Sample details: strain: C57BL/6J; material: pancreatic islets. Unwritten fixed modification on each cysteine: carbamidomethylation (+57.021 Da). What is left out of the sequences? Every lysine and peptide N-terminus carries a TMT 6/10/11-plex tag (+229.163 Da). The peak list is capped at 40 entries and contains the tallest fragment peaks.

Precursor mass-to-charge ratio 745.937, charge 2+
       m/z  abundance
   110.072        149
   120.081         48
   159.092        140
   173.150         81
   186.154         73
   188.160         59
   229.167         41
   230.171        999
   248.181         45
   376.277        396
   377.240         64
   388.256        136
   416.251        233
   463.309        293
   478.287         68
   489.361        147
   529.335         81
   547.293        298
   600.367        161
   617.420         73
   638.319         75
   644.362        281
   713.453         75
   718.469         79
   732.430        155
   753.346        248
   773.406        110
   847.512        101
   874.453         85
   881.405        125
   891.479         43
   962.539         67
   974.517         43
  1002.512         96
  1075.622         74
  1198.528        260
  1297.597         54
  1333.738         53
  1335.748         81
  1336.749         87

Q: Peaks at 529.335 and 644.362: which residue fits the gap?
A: The distance between the peaks is 115.027, which fits the residue mass of asparagine (N) with deamidation, 115.027.

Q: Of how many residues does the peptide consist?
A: 8 residues in total.

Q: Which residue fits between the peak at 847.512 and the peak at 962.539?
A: The gap is 115.027, which matches asparagine (N) with deamidation, residue mass 115.027.

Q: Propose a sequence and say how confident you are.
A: WLN[+0.9840]ETQLK
Certainty: 99%
Other possibilities: none in contention

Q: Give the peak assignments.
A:
376.28 y1
489.36 y2
617.42 y3
718.47 y4
847.51 y5
962.54 y6
1075.62 y7
416.25 b1
529.34 b2
644.36 b3
773.41 b4
874.45 b5
1002.51 b6
388.26 a1
974.52 a6
159.09 imm(W)
230.17 whole tag

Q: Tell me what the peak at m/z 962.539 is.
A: m/z 962.539 = y6; the last 6 residues (NETQLK), charge 1+.

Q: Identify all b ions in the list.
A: b1, b2, b3, b4, b5 and b6.

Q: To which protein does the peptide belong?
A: Cathepsin O (Ctso, Q8BM88), residues 172 to 179.

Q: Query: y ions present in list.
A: y1, y2, y3, y4, y5, y6 and y7.